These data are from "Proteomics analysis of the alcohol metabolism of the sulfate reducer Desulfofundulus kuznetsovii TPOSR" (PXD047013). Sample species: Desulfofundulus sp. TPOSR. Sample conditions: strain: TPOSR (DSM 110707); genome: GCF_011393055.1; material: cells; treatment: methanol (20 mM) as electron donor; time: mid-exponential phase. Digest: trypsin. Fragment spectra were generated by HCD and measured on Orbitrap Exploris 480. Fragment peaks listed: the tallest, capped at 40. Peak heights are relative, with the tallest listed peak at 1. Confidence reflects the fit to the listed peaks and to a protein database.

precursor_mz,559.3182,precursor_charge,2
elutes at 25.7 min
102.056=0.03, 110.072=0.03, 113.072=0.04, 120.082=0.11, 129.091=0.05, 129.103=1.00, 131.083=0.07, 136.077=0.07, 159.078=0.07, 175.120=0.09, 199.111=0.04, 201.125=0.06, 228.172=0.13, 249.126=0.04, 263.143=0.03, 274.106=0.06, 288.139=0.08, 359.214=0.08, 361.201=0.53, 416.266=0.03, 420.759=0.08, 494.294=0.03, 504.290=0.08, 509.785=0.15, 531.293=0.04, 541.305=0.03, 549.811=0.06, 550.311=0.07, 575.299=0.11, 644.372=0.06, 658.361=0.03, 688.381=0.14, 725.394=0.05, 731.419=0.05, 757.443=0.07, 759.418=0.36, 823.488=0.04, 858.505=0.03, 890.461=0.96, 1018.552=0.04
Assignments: y1 +R 175.120, y2 +W 361.201, y4 +VD 575.299, y5 +I 688.381, y6 +A 759.418, y7 +M 890.461, y8 +K 1018.552, y8(2+) 509.785, b2 +VK 228.172, b3 +M 359.214, b7 757.443, p-18(2+) 550.311
Possible sequences:
  VKMAIVDWR | almost certain, 99%
Monoisotopic mass: 1116.6114 Da
Mass error: +9.4 ppm
Bonds covered: 7 of 8
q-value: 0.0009
Neutral mass: 1116.622 Da
Residues the ladder does not order: V6-D7